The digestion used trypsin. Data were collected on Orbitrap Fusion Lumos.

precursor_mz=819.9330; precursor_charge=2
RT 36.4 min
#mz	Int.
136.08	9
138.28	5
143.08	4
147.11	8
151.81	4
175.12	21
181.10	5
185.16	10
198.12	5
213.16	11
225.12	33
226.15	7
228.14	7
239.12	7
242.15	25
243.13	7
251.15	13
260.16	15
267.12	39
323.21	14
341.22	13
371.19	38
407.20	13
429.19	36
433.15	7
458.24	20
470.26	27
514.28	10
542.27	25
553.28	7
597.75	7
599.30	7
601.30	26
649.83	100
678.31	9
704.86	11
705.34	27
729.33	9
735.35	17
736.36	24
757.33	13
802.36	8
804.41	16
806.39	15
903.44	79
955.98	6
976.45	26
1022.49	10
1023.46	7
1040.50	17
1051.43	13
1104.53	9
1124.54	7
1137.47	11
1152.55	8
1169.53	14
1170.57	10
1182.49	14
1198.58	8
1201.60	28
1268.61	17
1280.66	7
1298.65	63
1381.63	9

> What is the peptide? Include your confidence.
1. VLQPPKGDVAAEC(+57.02)VR [secure, 99%]

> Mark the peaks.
[(649.83, "y12^2"), (1298.65, "y12"), (371.19, "internal-VAAE"), (1201.60, "y11"), (601.30, "y11^2"), (976.45, "y9"), (242.15, "internal-VAA"), (175.12, "y1"), (804.41, "y7"), (323.21, "b3-H2O"), (341.22, "b3"), (213.16, "b2"), (704.86, "y13-H2O^2"), (185.16, "a2")]

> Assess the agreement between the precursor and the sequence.
With a calculated m/z of 819.9352, the error comes to -2.7 ppm.

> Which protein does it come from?
Catechol O-methyltransferase domain-containing protein 1 (COMTD1, Q86VU5), residues 219 to 233.

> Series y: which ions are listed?
y1, y7, y9, y11 and y12.